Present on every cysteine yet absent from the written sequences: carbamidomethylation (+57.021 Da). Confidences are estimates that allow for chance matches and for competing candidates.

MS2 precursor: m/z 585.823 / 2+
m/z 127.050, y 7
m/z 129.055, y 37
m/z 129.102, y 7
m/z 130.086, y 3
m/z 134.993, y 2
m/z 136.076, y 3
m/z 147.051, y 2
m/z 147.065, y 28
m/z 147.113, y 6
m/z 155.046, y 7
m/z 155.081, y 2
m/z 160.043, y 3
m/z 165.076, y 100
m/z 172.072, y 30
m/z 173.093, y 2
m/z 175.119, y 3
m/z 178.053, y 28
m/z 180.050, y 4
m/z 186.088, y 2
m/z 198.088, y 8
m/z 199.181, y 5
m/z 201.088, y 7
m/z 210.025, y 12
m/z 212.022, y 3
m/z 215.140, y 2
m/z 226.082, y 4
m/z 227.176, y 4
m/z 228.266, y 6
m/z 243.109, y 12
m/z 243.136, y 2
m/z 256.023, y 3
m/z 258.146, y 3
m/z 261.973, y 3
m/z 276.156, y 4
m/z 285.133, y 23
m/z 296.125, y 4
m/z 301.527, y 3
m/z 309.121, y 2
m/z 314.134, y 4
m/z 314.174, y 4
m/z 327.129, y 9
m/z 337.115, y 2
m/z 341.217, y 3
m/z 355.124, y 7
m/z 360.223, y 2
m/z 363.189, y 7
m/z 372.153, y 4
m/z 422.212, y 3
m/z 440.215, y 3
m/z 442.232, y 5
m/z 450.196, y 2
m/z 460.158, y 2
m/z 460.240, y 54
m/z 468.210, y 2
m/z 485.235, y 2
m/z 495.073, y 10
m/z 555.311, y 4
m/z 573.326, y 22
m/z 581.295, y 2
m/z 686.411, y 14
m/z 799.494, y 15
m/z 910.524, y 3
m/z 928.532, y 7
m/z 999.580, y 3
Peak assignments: 129.102 y(1)-H2O, 130.086 y(1)-NH3, 147.113 y(1), 155.046 b(2)-NH3, 172.072 b(2), 226.082 b(3)-NH3, 243.109 b(3), 258.146 y(2)-H2O, 276.156 y(2), 296.125 PSE-H2O internal, 314.134 PSE internal, 314.174 AEL internal, 355.124 b(4)-NH3, 363.189 y(3), 372.153 b(4), 442.232 y(4)-H2O, 460.240 y(4), 468.210 b(5)-NH3, 485.235 b(5), 555.311 y(5)-H2O, 573.326 y(5), 581.295 b(6)-NH3, 686.411 y(6), 799.494 y(7), 910.524 y(8)-H2O, 928.532 y(8), 999.580 y(9)
Best hit: GNAELILPSEK
P(correct): 99%
Modifications: none; Share of listed intensity explained: 41%; Bonds covered: 9 of 10; Measured neutral mass: 1169.631 Da; Order taken from the database: G1-N2

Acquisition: Source species: Temnothorax nylanderi. Protease used: trypsin. Spectra were acquired by HCD fragmentation; the instrument was Q Exactive HF.